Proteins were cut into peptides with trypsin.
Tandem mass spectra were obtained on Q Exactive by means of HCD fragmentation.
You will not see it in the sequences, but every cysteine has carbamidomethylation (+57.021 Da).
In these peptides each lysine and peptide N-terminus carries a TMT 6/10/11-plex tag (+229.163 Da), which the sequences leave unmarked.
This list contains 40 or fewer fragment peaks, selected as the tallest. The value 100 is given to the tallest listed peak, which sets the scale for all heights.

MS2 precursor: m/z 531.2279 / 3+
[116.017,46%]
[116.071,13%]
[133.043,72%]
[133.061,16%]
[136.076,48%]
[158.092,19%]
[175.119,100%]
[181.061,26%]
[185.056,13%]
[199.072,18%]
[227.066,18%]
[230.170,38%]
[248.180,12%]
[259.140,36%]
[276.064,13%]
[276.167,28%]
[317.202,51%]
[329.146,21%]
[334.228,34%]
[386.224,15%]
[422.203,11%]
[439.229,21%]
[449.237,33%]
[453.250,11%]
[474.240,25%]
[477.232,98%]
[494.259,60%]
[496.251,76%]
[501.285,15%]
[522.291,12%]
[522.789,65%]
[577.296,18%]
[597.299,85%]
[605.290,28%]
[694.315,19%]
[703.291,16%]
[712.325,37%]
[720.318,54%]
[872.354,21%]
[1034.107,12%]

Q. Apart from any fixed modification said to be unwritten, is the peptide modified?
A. None.

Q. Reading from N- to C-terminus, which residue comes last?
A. It is arginine (R).

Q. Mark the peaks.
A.
C(cam) immonium 133.043
Y immonium 136.076
y1-NH3 158.092
y1 175.119
tag ion 230.170
y2-NH3 259.140
int. DC 276.064
y2 276.167
b1 317.202
y3-NH3 422.203
y3 439.229
a2 449.237
b2 477.232
y4 496.251
a3 577.296
y5 597.299
b3 605.290
y6-H2O 694.315
b4-NH3 703.291
y6 712.325
b4 720.318
y7 872.354

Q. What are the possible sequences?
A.
* SCQDCDTGYTR 0.99

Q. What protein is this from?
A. Basement membrane-specific heparan sulfate proteoglycan core protein (Hspg2, Q05793), residues 1136 to 1146.

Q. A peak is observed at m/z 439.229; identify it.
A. m/z 439.229: y3, the last 3 residues (YTR), charge 1+.

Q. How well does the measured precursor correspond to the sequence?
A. The m/z should be 531.2275 in theory, so the error is +0.8 ppm.